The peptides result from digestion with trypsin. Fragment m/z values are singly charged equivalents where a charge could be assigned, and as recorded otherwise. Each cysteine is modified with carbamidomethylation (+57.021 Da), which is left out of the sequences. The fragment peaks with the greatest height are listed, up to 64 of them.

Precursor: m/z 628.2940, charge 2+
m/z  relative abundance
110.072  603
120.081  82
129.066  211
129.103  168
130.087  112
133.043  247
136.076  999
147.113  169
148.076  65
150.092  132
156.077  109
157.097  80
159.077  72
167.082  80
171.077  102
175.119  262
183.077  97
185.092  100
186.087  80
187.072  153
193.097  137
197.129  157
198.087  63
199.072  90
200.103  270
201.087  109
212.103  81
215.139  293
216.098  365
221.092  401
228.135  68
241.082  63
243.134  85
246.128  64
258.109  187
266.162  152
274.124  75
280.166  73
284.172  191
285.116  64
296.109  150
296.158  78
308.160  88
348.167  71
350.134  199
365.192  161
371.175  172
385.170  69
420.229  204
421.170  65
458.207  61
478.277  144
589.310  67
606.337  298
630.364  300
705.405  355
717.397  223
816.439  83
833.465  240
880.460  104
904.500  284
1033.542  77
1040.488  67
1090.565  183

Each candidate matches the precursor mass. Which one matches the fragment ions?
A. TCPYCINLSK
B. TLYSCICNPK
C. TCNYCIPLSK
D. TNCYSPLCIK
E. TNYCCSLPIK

The peptide is TNCYSPLCIK (D).

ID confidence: secure, 99%
Marked peaks:
* 136.076 = immonium Y
* 216.098 = b2+
* 630.364 = y5+
* 133.043 = immonium C(cam)
* 717.397 = y6+
* 420.229 = y3+
* 371.175 = int PLC
* 147.113 = y1+
* 129.103 = y1-H2O+
* 130.087 = y1-NH3+
* 880.460 = y7+
* 199.072 = b2-NH3+
* 1040.488 = y8+
* 198.087 = b2-H2O+
* 458.207 = int SPLC